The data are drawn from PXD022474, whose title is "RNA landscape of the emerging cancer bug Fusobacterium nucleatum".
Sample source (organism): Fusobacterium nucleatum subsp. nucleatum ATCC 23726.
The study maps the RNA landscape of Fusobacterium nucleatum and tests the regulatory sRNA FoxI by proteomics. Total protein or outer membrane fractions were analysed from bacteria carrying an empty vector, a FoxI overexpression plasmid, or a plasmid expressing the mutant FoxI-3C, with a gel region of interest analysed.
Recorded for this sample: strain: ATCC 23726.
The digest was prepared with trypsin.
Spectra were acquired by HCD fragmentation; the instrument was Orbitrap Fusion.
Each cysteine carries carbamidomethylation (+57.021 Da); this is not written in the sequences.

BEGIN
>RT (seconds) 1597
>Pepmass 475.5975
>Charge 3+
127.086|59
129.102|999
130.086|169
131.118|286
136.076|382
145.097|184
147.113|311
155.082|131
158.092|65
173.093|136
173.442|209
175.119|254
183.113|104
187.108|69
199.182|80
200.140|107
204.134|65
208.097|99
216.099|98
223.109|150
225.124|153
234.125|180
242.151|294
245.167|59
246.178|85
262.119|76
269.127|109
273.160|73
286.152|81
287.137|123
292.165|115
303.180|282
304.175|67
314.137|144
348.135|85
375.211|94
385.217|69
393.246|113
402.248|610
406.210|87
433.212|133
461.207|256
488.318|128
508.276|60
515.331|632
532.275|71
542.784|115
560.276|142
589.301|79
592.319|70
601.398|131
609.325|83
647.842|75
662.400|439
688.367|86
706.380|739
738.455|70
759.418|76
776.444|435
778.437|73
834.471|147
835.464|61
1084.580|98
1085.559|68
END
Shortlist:
1. LQVSYKPTDFVK - 0.99
Elemental formula: C67H105N15O19
Theoretical neutral mass: 1423.7711 Da
Matched intensity: 37%
Bond coverage: 9 of 11
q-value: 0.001
Protein match: Major outer membrane protein (HMPREF0397_1003, D5RCR8)
Protein's organism: Fusobacterium nucleatum
Observed mass: 1423.771 Da
Peptide ends: one end was not made by the enzyme
Ions assigned:
  129.102 y1-H2O+
  130.086 y1-NH3+
  136.076 immonium Y
  147.113 y1+
  225.124 b2-NH3+
  242.151 b2+
  246.178 y2+
  314.137 int. PTD
  393.246 y3+
  508.276 y4+
  542.784 y9++
  592.319 y10++
  609.325 y5+
  647.842 y11-NH3++
  688.367 y6-H2O+
  706.380 y6+
  834.471 y7+
  1084.580 y9+